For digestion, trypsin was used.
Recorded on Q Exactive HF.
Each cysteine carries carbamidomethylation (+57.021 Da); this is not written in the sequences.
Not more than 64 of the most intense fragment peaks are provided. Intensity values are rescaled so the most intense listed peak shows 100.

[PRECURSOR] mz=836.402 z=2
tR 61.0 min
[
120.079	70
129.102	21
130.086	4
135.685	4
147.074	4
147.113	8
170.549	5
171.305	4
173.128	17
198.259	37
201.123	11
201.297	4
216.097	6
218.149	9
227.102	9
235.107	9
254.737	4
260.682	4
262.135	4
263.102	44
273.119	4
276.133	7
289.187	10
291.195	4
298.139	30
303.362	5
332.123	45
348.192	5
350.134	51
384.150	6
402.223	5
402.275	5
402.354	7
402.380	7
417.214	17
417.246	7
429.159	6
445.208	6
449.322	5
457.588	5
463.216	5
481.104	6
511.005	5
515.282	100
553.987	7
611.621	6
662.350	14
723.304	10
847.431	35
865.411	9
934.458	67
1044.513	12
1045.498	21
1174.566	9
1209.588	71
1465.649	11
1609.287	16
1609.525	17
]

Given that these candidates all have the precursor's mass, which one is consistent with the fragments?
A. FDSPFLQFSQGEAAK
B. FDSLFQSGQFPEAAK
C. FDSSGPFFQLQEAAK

Answer B: FDSLFQSGQFPEAAK. Looking at matched b and y ions, we get 5 for A, 11 for B and 5 for C.

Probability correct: 99%
Fragment annotation: 120.079 -> immonium F, 129.102 -> y1-18, 130.086 -> y1-17, 147.113 -> y1, 201.123 -> y2-17, 216.097 -> int. QS, 218.149 -> y2, 227.102 -> int. PE, 235.107 -> a2, 263.102 -> b2, 273.119 -> int. QSG, 276.133 -> int. FQ, 289.187 -> y3, 298.139 -> int. PEA, 332.123 -> b3-18, 348.192 -> int. SLF, 350.134 -> b3, 445.208 -> b4-18, 463.216 -> b4, 515.282 -> y5, 662.350 -> y6, 847.431 -> y8, 934.458 -> y9, 1044.513 -> y10-18, 1045.498 -> y10-17, 1209.588 -> y11